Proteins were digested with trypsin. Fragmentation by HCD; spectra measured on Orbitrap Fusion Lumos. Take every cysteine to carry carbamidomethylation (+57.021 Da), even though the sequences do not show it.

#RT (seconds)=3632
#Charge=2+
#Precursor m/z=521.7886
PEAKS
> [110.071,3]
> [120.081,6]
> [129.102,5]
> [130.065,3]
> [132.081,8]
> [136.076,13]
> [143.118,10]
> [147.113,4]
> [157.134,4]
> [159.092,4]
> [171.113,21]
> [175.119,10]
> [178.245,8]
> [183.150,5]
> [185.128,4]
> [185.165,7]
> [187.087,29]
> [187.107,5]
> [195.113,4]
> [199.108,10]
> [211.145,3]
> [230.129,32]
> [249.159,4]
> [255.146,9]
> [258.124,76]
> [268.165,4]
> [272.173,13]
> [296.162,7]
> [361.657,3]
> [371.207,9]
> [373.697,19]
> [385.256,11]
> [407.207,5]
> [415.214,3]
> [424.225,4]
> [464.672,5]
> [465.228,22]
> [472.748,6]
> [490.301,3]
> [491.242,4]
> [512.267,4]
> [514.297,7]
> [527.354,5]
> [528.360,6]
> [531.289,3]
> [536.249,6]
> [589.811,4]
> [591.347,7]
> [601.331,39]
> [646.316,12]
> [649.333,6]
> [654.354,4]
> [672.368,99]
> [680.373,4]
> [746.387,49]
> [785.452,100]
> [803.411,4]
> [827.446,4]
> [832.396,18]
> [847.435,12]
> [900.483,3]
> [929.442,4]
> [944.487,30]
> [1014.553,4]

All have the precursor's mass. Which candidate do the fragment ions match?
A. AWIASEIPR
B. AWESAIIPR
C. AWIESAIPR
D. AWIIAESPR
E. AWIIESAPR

A. Matches (b and y ions) = 9 for A, 5 for B, 7 for C, 6 for D and 6 for E.

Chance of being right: 99%
Fragment assignments: {"y1": 175.12, "y2": 272.17, "y3": 385.26, "y4": 514.30, "y5": 601.33, "y6": 672.37, "y7": 785.45, "b2": 258.12, "b3": 371.21, "y2-NH3": 255.15, "y6-H2O": 654.35, "a2": 230.13, "int(IA-CO)": 157.13, "int(IA)": 185.13, "imm. W": 159.09}
Probably mixed in: LPWDENIR [z=2] - b2 211.15, y4 531.29, y5 646.32, y6 832.40, y7 929.44